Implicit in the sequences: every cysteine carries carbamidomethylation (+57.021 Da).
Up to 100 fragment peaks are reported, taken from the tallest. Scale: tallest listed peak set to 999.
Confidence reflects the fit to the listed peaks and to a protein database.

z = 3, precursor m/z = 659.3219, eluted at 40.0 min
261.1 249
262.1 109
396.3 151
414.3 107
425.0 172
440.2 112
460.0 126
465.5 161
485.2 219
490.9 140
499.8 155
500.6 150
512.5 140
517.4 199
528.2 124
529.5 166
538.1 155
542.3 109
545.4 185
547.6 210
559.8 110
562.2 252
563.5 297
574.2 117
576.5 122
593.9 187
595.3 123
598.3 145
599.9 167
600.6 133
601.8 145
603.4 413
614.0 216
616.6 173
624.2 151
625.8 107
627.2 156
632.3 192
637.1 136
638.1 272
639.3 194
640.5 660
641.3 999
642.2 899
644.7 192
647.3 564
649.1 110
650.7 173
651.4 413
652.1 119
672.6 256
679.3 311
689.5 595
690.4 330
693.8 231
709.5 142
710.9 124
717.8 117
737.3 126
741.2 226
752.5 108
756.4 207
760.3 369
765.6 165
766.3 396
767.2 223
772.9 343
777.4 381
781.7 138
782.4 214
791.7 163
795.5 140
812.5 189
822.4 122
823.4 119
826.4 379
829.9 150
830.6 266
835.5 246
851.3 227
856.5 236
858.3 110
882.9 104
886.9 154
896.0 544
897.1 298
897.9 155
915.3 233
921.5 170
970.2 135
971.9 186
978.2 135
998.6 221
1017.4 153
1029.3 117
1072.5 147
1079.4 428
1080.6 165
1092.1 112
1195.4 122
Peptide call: NADIQLPVVEMSVDSACK, firm
Modified residues: only the fixed ones | Formula: C82H138N22O30S2 | Calculated monoisotopic mass: 1974.9391 Da | Source protein: Methylmalonyl-CoA mutase (Amuc_1984, B2UNS9) | Location: 483-500 | Taxon: Akkermansia muciniphila | Measured neutral mass: 1974.944 Da | Order not shown by the fragments: N1-A2, D3-Q5, L6-V8, V9-E10, V13-D14, S15-A16
Annotation: 640.5 is b(12)-H2O++, 896.0 is y(16)++, 1079.4 is b(10), 766.3 is y(7), 826.4 is b(16)-H2O++, 679.3 is y(6), 835.5 is b(16)++, 915.3 is b(17)++, 851.3 is b(8), 767.2 is y(7) 13C, 756.4 is b(14)++, 717.8 is y(13)++

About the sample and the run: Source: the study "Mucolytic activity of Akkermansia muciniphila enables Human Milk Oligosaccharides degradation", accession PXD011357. Species sampled: Akkermansia muciniphila ATCC BAA-835. Experimental condition: strain: Muc T (ATCC BAA-835); material: cells; genotype: wild type; medium: basal medium with 0.5% purified mucin; time: 15 h. Proteins were cut into peptides with trypsin. For these measurements the instrument was LTQ Orbitrap and fragmentation was done by CID. Expect fragment mass errors of up to 0.5 m/z.